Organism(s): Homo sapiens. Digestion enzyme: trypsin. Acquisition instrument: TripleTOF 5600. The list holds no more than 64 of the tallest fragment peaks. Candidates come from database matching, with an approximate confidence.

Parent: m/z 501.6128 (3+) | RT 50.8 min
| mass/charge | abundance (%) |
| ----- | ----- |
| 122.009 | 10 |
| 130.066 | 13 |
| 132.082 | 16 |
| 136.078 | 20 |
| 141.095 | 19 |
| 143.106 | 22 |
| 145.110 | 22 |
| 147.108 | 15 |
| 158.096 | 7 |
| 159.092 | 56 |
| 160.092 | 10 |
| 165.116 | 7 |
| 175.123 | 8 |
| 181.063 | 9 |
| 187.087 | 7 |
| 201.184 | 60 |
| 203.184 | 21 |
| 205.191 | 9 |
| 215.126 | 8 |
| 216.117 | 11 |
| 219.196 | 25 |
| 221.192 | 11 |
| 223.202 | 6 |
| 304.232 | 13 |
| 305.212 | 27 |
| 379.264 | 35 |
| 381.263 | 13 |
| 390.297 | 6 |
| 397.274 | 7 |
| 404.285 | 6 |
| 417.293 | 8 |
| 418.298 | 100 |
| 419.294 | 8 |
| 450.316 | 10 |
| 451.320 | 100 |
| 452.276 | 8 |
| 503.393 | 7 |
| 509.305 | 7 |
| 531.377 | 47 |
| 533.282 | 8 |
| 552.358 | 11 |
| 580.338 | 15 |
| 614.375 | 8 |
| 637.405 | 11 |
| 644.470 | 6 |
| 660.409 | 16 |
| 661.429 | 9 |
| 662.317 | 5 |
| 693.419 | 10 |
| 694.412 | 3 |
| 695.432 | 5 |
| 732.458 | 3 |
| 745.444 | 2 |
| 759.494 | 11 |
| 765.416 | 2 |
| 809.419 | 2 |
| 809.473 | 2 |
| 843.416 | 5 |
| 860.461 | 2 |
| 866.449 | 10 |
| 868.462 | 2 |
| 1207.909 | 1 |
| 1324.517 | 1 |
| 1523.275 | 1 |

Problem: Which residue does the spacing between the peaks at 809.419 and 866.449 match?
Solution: It works out to 57.030, which fits glycine (G) (residue mass 57.021).

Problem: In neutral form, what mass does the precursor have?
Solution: Multiplying (m/z − 1.00728) by 3 gives a neutral mass of 1501.817 Da.

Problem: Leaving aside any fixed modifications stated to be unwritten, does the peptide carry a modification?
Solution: Yes, the peptide carries an iTRAQ 8-plex tag on the N-terminus, methylthio (MMTS) blocking on C4 and an iTRAQ 8-plex tag on K7.

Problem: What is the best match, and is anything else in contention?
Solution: (itraq8)-LIEC(mmts)GWK(itraq8)
Reliability: confident

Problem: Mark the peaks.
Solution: [(159.092, "W immonium"), (305.212, "intact tag"), (390.297, "a1"), (418.298, "b1"), (451.320, "y1"), (503.393, "a2"), (531.377, "b2"), (637.405, "y2"), (694.412, "y3"), (809.419, "b4"), (843.416, "y4"), (866.449, "b5")]

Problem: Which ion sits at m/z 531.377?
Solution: The ion b2 accounts for m/z 531.377: the first 2 residues (LI), charge 1+.

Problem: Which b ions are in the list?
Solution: b1, b2, b4 and b5.

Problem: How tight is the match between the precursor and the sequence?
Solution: Calc. m/z 501.6155, error -5.4 ppm.

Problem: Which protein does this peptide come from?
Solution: Transcription and mRNA export factor ENY2 (ENY2, Q9NPA8), residues 37 to 43.